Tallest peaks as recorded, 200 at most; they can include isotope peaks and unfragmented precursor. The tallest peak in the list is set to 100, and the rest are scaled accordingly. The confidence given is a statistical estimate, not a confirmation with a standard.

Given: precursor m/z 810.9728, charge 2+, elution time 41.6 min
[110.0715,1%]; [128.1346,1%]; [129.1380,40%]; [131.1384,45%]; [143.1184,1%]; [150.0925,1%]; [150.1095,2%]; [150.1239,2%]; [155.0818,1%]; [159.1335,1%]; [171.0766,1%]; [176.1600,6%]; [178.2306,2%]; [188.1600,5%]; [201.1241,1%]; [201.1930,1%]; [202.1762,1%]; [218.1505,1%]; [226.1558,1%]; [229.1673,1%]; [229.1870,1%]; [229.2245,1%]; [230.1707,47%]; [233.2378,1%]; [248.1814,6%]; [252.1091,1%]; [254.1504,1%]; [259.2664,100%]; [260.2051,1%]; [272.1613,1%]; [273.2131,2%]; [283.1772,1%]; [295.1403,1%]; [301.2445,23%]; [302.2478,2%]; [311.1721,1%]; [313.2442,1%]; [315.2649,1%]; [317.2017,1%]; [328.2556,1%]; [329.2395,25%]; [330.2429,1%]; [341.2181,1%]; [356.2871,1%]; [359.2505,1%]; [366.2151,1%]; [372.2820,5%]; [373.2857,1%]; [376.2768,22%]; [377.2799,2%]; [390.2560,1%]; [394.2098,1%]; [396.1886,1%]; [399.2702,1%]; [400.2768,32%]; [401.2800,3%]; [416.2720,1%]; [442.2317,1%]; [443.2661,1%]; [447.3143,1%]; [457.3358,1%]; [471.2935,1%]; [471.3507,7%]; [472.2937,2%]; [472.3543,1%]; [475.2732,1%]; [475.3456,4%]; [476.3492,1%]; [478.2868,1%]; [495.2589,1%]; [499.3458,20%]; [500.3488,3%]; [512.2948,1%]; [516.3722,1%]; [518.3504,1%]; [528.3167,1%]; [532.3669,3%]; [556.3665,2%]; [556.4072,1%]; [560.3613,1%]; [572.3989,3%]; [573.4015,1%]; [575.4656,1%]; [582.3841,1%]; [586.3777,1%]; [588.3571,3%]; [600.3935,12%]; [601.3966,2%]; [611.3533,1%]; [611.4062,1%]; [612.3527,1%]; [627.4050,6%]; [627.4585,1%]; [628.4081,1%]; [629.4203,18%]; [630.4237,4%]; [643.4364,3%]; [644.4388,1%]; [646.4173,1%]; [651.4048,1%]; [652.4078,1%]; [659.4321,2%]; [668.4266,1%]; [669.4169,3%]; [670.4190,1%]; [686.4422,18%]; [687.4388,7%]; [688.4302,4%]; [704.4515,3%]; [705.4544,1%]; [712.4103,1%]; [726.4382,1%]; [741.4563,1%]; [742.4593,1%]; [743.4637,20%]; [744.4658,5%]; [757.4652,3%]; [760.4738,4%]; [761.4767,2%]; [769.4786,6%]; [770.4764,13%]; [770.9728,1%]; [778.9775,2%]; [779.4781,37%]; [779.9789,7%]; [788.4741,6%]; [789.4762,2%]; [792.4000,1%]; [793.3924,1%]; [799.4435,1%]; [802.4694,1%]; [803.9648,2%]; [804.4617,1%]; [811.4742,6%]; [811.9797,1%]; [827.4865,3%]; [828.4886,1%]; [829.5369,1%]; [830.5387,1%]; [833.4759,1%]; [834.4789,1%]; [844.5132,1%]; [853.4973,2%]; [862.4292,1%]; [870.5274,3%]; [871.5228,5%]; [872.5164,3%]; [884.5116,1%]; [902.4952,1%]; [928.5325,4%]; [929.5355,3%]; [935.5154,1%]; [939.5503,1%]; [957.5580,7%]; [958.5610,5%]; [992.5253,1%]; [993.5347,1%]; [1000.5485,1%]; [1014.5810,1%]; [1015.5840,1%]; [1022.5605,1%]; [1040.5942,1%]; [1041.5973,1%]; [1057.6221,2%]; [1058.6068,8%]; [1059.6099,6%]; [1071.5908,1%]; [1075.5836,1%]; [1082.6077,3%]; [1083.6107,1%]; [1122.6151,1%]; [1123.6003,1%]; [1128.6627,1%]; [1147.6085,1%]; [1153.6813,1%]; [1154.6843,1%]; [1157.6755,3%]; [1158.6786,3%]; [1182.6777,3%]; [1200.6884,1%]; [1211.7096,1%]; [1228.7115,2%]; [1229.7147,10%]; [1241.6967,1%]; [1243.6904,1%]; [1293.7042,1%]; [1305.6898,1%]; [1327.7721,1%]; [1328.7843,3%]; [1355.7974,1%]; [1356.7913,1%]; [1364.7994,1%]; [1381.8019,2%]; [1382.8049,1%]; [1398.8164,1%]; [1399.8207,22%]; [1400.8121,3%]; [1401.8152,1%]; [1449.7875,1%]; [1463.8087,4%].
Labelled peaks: 376.2768 = y1 +K(tmt); 475.3456 = y2 +V; 532.3669 = y3 +G; 629.4203 = y4 +P; 686.4422 = y5 +G; 833.4759 = y6 +M(ox); 1122.6151 = y9 +TST; 329.2395 = b1 +(tmt)-V; 400.2768 = b2 +A; 499.3458 = b3 +V; 600.3935 = b4 +T; 788.4741 = b6 +ST; 935.5154 = b7 +M(ox); 992.5253 = b8 +G; 359.2505 = y1-NH3; 457.3358 = y2-H2O; 611.4062 = y4-H2O; 769.4786 = y6-CH4SO; 870.5274 = y7-CH4SO; 957.5580 = y8-CH4SO; 1058.6068 = y9-CH4SO; 1157.6755 = y10-CH4SO; 1228.7115 = y11-CH4SO; 582.3841 = b4-H2O; 669.4169 = b5-H2O; 928.5325 = b8-CH4SO; 1082.6077 = b10-CH4SO; 301.2445 = a1; 372.2820 = a2; 471.3507 = a3; 572.3989 = a4; 760.4738 = a6; 778.9775 = precursor-CH4SO(2+); 802.4694 = precursor-NH3(2+); 254.1504 = internal PGV; 272.1613 = internal AVT; 311.1721 = internal GPGV; 230.1707 = tag ion; 128.1346 = reporter; 129.1380 = reporter; 131.1384 = reporter; 302.2478 = a1 iso1; 330.2429 = b1 iso1; 373.2857 = a2 iso1; 377.2799 = y1 iso1; 401.2800 = b2 iso1; 472.3543 = a3 iso1; 476.3492 = y2 iso1; 500.3488 = b3 iso1; 573.4015 = a4 iso1; 601.3966 = b4 iso1; 630.4237 = y4 iso1; 670.4190 = b5-H2O iso1; 761.4767 = a6 iso1; 789.4762 = b6 iso1; 834.4789 = y6 iso1; 929.5355 = b8-CH4SO iso1; 958.5610 = y8-CH4SO iso1; 1059.6099 = y9-CH4SO iso1; 1083.6107 = b10-CH4SO iso1; 1158.6786 = y10-CH4SO iso1
Top candidate: (tmt)-VAVTSTM(ox)GPGVK(tmt) (confidence 0.99)
Formula: C65[13C]8H127N15[15N]2O21S; Mass error: -0.7 ppm; Matched intensity: 53%; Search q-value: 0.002; From protein: Large ribosomal subunit protein uL1 (rplA, Q06797); Organism: Bacillus subtilis; Measured neutral mass: 1619.931 Da; Cleavage: one end was not made by the enzyme

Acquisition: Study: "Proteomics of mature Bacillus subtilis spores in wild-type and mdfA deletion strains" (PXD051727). Species of origin: Bacillus subtilis PY79. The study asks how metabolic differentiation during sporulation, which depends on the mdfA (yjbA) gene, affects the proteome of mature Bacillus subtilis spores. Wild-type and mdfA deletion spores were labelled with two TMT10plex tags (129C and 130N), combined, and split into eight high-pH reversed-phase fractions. Conditions of this sample: strain: PY79; material: mature spores; extract: high pH reversed-phase peptide fraction; fraction: 6. Proteolysis was carried out with trypsin. For these measurements the instrument was Orbitrap Fusion.